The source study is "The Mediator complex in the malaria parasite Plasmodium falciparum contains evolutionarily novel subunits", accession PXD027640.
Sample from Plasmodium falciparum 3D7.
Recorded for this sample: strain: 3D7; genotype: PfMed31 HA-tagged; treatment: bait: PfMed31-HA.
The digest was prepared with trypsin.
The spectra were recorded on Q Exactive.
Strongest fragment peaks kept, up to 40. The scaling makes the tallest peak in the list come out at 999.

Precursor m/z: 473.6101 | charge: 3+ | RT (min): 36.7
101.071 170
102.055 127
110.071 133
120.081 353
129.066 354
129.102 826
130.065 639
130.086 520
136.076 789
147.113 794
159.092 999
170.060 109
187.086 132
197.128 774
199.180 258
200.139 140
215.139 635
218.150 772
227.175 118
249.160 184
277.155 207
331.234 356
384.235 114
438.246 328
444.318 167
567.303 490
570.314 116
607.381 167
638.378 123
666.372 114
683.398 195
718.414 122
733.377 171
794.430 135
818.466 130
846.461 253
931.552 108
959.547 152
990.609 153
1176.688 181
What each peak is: {"101.071": "immonium Q", "102.055": "a1", "129.102": "y1-H2O", "130.086": "y1-NH3", "136.076": "immonium Y", "147.113": "y1", "159.092": "immonium W", "199.180": "internal LL-CO", "200.139": "y2-H2O", "215.139": "a2", "218.150": "y2", "227.175": "internal LL", "249.160": "internal YL-CO", "277.155": "internal YL", "331.234": "y3", "384.235": "internal RVQ", "444.318": "y4", "567.303": "b4-H2O", "570.314": "internal WRVQ", "607.381": "y5", "666.372": "b5-H2O", "718.414": "y6-NH3", "794.430": "b6-H2O", "990.609": "y8", "1176.688": "y9"}
Leading candidate: EIWRVQYLLAK, 99%
Modified residues: none; Chemical formula: C68H107N17O16; Theoretical neutral mass: 1417.8082 Da; Precursor error: +0.2 ppm; Intensity explained: 69%; Backbone bonds with an ion: 7 of 10; Protein: 40S ribosomal protein S9, putative (PF3D7_0520000, Q8I3R0); Protein positions: 41-51; Taxon: Plasmodium falciparum; Neutral mass: 1417.808 Da